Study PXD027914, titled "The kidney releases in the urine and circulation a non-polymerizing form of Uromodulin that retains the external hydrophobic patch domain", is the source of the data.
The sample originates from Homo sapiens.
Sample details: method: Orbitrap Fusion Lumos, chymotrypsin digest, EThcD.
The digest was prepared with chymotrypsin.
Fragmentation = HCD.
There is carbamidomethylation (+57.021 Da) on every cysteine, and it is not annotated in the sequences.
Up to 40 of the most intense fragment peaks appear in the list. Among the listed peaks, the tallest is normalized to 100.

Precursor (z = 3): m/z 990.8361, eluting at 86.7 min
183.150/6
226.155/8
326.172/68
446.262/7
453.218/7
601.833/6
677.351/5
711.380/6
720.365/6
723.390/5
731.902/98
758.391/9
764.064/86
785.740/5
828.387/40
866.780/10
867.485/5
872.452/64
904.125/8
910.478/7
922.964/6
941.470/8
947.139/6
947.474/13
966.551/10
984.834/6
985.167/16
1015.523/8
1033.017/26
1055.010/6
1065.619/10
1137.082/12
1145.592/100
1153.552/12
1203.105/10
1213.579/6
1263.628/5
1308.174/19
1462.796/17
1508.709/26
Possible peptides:
  [Gln->pyro-Glu]-QMIPLDPKGTSQNDPNWVVRHQGKEL (confidence 90%)
Share of listed intensity explained: 66%; Protein: Thrombospondin-1 (THBS1, P07996); Protein positions: 961-986; Order not fixed by the main ion series: Q1-I3, P7-K8, G9-D14, P15-W17, H21-Q22, G23-L26
Assignments: 226.155 int PK, 326.172 int PLD, 446.262 y4, 453.218 b4, 711.380 y6, 723.390 y12-17^2, 731.902 y12^2, 867.485 y7, 872.452 y23^3, 966.551 y8, 984.834 precursor-18^3, 985.167 precursor-17^3, 1033.017 y18^2, 1065.619 y9, 1137.082 y20-17^2, 1145.592 y20^2, 1203.105 y21^2, 1308.174 y23^2, 1462.796 y12, 1508.709 b14